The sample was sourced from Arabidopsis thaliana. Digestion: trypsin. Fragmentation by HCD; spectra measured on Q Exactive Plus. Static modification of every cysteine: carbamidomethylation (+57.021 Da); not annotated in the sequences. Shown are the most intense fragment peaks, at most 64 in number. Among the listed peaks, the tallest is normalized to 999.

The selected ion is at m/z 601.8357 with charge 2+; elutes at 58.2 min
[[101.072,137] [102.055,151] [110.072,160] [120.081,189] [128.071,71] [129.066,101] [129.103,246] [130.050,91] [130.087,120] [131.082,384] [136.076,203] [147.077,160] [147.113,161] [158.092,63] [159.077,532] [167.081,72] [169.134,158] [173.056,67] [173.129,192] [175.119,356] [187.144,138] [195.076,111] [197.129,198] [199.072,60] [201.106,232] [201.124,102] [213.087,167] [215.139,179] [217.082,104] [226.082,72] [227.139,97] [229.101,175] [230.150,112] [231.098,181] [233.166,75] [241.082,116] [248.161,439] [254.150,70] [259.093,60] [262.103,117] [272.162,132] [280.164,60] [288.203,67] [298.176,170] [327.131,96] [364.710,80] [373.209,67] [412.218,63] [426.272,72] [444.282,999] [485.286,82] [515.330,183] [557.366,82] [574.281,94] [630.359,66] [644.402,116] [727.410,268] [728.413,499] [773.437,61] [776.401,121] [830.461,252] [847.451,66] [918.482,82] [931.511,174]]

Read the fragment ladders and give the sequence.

Converting the precursor at m/z 601.8357 (2+) to neutral mass gives 1201.657 Da.

Starting from water plus a proton (19.018), the y series reads from the C-terminus:
y1 147.113: +128.095 = K
y2 248.161: +101.048 = T
y4 444.282: +196.121 = a gap consistent with P + V
y5 557.366: +113.084 = L/I
y6 644.402: +87.036 = S
y7 773.437: +129.035 = E
y8 830.461: +57.024 = G
y9 931.511: +101.050 = T
End of the y ladder to MH+: 271.15 = a gap that this step does not resolve

b ions in order from the N-terminus, measured from a proton (1.007):
b2 159.077: +158.070 = a gap consistent with A + S, or G + T
b3 272.162: +113.085 = L/I
b4 373.209: +101.047 = T

Combined: [158.070]LTGESL[196.121]TK. These steps give only the mass of each gap. Any L could be I.

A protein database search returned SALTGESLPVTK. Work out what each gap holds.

SA weighs 158.069, for the gap of 158.070.
PV weighs 196.121, for the gap of 196.121.
Total: 1201.655 Da calculated, 1201.657 Da from the precursor.

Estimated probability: 99%
Annotated peaks: Imm-E = 102.055, y(1)-H2O = 129.103, y(1)-NH3 = 130.087, a(2) = 131.082, y(1) = 147.113, b(2) = 159.077, y(2)-H2O = 230.150, y(2) = 248.161, b(3)-H2O = 254.150, b(3) = 272.162, int SLP-H2O = 280.164, int SLP = 298.176, b(4) = 373.209, b(5)-H2O = 412.218, y(4)-H2O = 426.272, y(4) = 444.282, y(5) = 557.366, y(6) = 644.402, y(7) = 773.437, y(8) = 830.461, y(9) = 931.511